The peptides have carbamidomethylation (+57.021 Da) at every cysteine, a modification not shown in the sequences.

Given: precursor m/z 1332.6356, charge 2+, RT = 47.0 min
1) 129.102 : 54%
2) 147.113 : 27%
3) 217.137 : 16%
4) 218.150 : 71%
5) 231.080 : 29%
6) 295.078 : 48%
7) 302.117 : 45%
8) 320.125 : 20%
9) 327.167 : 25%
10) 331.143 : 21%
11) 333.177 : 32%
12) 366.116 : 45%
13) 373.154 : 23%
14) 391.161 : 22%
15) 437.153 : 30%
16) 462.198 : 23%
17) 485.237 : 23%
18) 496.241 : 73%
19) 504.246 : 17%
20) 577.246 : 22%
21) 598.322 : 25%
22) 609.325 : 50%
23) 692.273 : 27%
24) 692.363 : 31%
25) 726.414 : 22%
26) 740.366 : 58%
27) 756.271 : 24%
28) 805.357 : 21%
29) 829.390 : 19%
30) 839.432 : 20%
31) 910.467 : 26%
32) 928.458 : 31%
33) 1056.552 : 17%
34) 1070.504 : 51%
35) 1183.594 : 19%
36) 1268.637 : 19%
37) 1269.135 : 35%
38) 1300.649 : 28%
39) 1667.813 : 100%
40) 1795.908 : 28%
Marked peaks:
* 147.113 = y(1)
* 218.150 = y(2)
* 333.177 = y(3)
* 496.241 = y(4)
* 609.325 = y(5)
* 740.366 = y(6)
* 839.432 = y(7)
* 910.467 = y(8)
* 1070.504 = y(9)
* 1183.594 = y(10)
* 1667.813 = y(15)
* 1795.908 = y(16)
* 295.078 = b(2)
* 366.116 = b(3)
* 437.153 = b(4)
* 756.271 = b(7)
* 129.102 = y(1)-H2O
* 231.080 = b(2)-CH4SO
* 302.117 = b(3)-CH4SO
* 373.154 = b(4)-CH4SO
* 577.246 = b(6)-CH4SO
* 692.273 = b(7)-CH4SO
* 805.357 = b(8)-CH4SO
* 320.125 = GFD internal
* 327.167 = PTQ internal
* 331.143 = CAV internal
* 391.161 = AGFD internal
* 485.237 = PTQSA internal
* 598.322 = PTQSAI internal
First choice: M[Oxidation]M[Oxidation]AAGFDIKPTQSAICAVMLYDAK
Reliability: 99%
Modifications: oxidation on M1 and oxidation on M2 | Theoretical neutral mass: 2663.2467 Da | Species: Prevotella intermedia | Measured neutral mass: 2663.257 Da

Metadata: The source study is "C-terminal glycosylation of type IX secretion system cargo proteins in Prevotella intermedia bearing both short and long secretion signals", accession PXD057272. This one is from Prevotella intermedia ATCC 25611 = DSM 20706. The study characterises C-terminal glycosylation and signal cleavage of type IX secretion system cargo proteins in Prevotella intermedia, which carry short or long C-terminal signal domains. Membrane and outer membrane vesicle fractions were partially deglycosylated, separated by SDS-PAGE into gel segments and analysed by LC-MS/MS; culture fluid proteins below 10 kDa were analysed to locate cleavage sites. Conditions of this sample: strain: ATCC 25611; medium: brain-heart infusion and tryptic soy broth with hemin, vitamin K and cysteine; time: 24 h growth. Peptides were produced with trypsin as the protease. Instrument for these spectra: Orbitrap Fusion Lumos.